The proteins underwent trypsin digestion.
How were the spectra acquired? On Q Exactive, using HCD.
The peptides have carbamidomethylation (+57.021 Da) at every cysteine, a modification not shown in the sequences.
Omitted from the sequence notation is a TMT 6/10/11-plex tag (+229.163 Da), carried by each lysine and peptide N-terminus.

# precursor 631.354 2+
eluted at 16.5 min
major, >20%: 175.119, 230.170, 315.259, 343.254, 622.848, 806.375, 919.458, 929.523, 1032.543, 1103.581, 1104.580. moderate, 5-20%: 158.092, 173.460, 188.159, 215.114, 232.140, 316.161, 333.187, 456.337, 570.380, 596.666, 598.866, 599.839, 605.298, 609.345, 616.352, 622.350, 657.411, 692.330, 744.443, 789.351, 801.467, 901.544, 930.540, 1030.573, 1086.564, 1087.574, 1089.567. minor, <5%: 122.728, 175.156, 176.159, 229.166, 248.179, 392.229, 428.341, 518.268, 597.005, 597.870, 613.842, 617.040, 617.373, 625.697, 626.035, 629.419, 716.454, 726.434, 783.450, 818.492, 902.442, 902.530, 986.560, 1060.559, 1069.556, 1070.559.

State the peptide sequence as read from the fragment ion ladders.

Precursor m/z 631.354 at 2+ works out to 1260.693 Da neutral mass.

The y series goes from the C-terminus, and its starting value is water plus a proton (19.018):
y1 175.119: +156.101 = R
y2 232.140: +57.021 = G
y3 333.187: +101.047 = T
y5 518.268: +185.081 = possibly A + N, or G + Q (order not shown)
y6 605.298: +87.030 = S
y7 692.330: +87.032 = S
y8 806.375: +114.045 = N
y9 919.458: +113.083 = L/I
Gap between the last y ion and the whole peptide (MH+): 342.24 = L/I with the terminal +229.16

Reading from the N-terminal end, the b series starts at a proton (1.007):
b1 343.254: +342.247 = L/I with the terminal +229.16
b2 456.337: +113.083 = L/I
b3 570.380: +114.043 = N
b4 657.411: +87.031 = S
b5 744.443: +87.032 = S
b6 801.467: +57.024 = G
b7 929.523: +128.056 = Q
b8 1030.573: +101.050 = T
Delta mass, final b ion to full peptide (MH+ minus water): 213.12 = possibly G + R, or N + V (order not shown)

The spectrum is assigned to ILNSSGQTGR, calculated mass 1260.699 Da. Note that the steps do not separate L from I.

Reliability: 99%
Fragment assignments: 175.119: y1, 232.140: y2, 333.187: y3, 518.268: y5, 605.298: y6, 692.330: y7, 806.375: y8, 919.458: y9, 343.254: b1, 456.337: b2, 570.380: b3, 657.411: b4, 744.443: b5, 801.467: b6, 929.523: b7, 1030.573: b8, 158.092: y1-17, 215.114: y2-17, 316.161: y3-17, 789.351: y8-17, 726.434: b5-18, 783.450: b6-18, 1070.559: b9-17, 315.259: a1, 428.341: a2, 629.419: a4, 622.350: parent-18^2+, 622.848: parent-17^2+, 230.170: intact tag